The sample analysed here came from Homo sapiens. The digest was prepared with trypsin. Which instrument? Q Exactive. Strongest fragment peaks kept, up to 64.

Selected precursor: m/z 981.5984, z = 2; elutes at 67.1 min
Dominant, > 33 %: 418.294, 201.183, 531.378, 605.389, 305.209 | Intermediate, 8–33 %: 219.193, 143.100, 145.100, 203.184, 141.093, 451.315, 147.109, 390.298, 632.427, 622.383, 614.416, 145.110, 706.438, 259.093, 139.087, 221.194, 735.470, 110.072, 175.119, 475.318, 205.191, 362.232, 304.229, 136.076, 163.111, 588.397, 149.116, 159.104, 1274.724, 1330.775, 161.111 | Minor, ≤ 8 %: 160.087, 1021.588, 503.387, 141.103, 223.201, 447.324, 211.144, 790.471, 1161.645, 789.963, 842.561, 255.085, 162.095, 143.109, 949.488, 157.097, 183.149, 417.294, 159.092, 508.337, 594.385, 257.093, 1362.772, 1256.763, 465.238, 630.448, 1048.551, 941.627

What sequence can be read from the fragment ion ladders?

Precursor m/z = 981.5984, charge = 2+, neutral mass = 1961.182 Da.

y series (read from the C-terminus; start 19.018, water plus a proton):
y1 451.315: +432.297 = K(+304.21)
y2 508.337: +57.022 = G
y3 605.389: +97.052 = P
y4 706.438: +101.049 = T
y ion 1021.588: +315.150 = a stretch of undetermined residues
y ion 1330.775: +309.187 = a stretch of undetermined residues
Interval from the last y ion to the full peptide (MH+): 631.41 = a stretch of undetermined residues

For the b series, read from the N-terminus and start from a proton (1.007):
b1 418.294: +417.287 = L/I with the terminal +304.21
b2 531.378: +113.084 = L/I
b3 632.427: +101.049 = T
b5 842.561: +210.134 = maybe L/I + P; order not shown
b6 941.627: +99.066 = V
b ion 1256.763: +315.136 = maybe E + W; order not shown

Together the steps give [+304.2054]-LLT<210.134>V<315.136>TPGK[+304.2054], with each open stretch written as its mass. I and L are not distinguished.

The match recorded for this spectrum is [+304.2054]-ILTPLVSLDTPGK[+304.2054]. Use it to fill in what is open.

Gap 210.134 -> PL (210.137)
Gap 315.136 -> SLD (315.143)
The whole peptide comes to 1961.202 Da, against 1961.182 measured.

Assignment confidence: probable
Peak annotations: {"y1": 451.315, "y2": 508.337, "y3": 605.389, "y4": 706.438, "y7": 1021.588, "y10": 1330.775, "b1": 418.294, "b2": 531.378, "b3": 632.427, "b5": 842.561, "b6": 941.627, "b9": 1256.763, "b3-H2O": 614.416, "a1": 390.298, "a2": 503.387, "tag ion": 305.209}